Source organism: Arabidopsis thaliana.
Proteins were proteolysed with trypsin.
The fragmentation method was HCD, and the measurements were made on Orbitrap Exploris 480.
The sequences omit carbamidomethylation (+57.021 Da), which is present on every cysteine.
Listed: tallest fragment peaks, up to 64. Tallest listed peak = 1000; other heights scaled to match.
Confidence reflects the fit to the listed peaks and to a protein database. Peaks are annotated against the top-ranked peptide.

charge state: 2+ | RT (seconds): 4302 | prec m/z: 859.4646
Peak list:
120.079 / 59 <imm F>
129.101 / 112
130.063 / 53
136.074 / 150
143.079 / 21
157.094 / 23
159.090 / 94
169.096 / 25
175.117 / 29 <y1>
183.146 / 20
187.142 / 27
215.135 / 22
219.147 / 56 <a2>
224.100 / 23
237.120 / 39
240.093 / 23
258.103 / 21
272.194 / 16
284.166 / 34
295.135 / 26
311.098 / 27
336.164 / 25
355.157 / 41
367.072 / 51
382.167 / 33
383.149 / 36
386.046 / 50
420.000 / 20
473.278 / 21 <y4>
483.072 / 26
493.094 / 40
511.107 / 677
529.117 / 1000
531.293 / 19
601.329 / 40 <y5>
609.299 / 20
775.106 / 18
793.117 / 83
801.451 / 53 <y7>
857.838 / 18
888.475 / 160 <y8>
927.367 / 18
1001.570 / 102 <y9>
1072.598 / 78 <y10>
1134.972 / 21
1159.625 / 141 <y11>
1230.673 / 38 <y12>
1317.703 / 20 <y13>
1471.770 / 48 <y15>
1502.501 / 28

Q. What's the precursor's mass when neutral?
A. That works out to 1716.915 Da: (m/z − 1.00728) × 2.

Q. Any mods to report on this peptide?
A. No, there is none to report.

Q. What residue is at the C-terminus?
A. Arginine, R.

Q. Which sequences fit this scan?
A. {"FVGPSASAISSLQGQLR": "99%"}

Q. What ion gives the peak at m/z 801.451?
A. m/z 801.451 is assigned as y7, that is, the last 7 residues (SLQGQLR), charge 1+.

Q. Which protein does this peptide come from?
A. AAA+ ATPase domain-containing protein (At4g02480, A0A178UYB6), residues 620 to 636; number of other genes with the same peptide: 3.

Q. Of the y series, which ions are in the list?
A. y1, y4, y5, y7, y8, y9, y10, y11, y12, y13 and y15.

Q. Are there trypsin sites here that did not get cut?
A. Count: 0.